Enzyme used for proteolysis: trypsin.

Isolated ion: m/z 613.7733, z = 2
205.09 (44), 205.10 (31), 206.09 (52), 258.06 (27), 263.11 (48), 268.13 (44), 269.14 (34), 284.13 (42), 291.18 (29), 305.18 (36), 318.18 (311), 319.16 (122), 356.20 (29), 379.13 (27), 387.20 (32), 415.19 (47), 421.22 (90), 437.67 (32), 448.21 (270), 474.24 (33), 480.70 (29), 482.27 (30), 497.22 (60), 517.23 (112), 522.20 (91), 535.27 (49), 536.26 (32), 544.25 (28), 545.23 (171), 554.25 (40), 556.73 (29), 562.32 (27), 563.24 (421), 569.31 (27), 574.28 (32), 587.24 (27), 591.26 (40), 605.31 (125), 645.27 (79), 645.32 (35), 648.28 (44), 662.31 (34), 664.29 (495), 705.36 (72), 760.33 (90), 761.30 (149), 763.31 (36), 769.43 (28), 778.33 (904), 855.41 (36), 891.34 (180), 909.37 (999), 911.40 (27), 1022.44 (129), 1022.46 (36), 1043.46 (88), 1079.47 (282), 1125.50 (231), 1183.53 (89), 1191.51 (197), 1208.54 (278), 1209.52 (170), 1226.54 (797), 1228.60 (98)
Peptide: FGIMNTDESGR (confidence 99%)
Precursor mass error: -6.3 ppm | Cleavages seen: 8 of 10 | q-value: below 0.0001 | Residues the ladder does not order: S9-R11
Fragment annotation: [(205.09, "b2"), (318.18, "b3"), (319.16, "y3"), (448.21, "y4"), (545.23, "y5-H2O"), (563.24, "y5"), (664.29, "y6"), (760.33, "y7-H2O"), (761.30, "y7-NH3"), (778.33, "y7"), (891.34, "b8-NH3"), (909.37, "y8"), (1022.46, "y9"), (1079.47, "y10"), (1226.54, "precursor")]